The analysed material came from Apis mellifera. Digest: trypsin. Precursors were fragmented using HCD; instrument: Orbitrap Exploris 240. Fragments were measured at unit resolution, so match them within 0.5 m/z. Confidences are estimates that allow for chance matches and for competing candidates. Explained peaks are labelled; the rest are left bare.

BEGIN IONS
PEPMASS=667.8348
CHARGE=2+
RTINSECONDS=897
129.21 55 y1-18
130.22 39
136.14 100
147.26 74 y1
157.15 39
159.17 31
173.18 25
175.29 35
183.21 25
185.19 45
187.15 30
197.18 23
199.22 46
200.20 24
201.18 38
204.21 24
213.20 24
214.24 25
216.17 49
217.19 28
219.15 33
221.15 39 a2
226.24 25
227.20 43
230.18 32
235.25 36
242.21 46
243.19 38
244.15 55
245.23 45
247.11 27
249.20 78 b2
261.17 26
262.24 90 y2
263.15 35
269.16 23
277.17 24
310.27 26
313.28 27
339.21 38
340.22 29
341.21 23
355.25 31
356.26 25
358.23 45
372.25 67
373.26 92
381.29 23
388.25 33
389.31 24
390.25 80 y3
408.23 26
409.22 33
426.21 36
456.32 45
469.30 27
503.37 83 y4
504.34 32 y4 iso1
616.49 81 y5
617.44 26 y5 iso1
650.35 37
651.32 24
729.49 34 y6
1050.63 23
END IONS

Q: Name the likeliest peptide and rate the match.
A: M[+15.9949]TDNQILIQDK
Match confidence: 0.99

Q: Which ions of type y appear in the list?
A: y1, y2, y3, y4, y5 and y6.

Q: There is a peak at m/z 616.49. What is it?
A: m/z 616.49: y5, the last 5 residues (LIQDK), charge 1+.

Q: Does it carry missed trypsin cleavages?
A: No site was missed.

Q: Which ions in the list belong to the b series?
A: b2.